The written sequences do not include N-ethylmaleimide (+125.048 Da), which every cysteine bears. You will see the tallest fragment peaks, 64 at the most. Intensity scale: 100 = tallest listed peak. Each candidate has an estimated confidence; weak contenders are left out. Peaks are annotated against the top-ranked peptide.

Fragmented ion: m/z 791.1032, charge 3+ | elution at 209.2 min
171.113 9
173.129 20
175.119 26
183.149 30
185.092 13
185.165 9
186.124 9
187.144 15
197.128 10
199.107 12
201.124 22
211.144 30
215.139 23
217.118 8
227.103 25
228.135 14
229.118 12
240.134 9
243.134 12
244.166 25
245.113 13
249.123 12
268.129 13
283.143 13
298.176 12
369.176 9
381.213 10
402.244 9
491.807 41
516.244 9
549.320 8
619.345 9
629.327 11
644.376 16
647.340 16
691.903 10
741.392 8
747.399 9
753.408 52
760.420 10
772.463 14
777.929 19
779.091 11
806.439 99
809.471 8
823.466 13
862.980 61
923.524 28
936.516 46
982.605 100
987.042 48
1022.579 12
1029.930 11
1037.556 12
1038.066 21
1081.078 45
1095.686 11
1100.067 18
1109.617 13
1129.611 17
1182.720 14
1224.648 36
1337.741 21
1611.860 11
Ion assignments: 175.119 y1 +R | 402.244 y3 +LN | 644.376 y5 +EI | 772.463 y6 +K | 982.605 y8 +PL | 491.807 y8²⁺ | 1095.686 y9 +L | 1182.720 y10 +S | 691.903 y12²⁺ +EA | 777.929 y14²⁺ +GD | 1611.860 y15 +G | 806.439 y15²⁺ | 862.980 y16²⁺ +I | 936.516 y17²⁺ +F | 987.042 y18²⁺ +T | 1037.556 y19²⁺ +T | 1081.078 y20²⁺ +S | 1129.611 y21²⁺ +P | 753.408 y21³⁺ | 211.144 b2 +LP | 298.176 b3 +S | 647.340 b6 +TTF | 760.420 b7 +I | 381.213 b4-H2O | 629.327 b6-H2O | 183.149 a2 | 619.345 a6 | 171.113 int. IG | 173.129 int. SL-CO | 185.092 int. PS | 201.124 int. SL | 215.139 int. EI-CO | 228.135 int. LN | 243.134 int. EI | 249.123 int. TF | 1038.066 y19²⁺ isotope
Assignment: LPSTTFIGGDEASLPLKEILNR, 99%
PTMs: none
Elemental formula: C106H175N27O34
Mass error: +3.5 ppm
Explained intensity: 70%
Observed mass: 2370.288 Da

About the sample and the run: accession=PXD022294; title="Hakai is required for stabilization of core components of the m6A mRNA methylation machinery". Sampled organism(s): Drosophila melanogaster. Conditions of this sample: strain: S2R+; material: cells; genotype: control knockdown (lacZ dsRNA). Proteins were subjected to digestion with trypsin. MS2 spectra: HCD, acquired on Q Exactive Plus.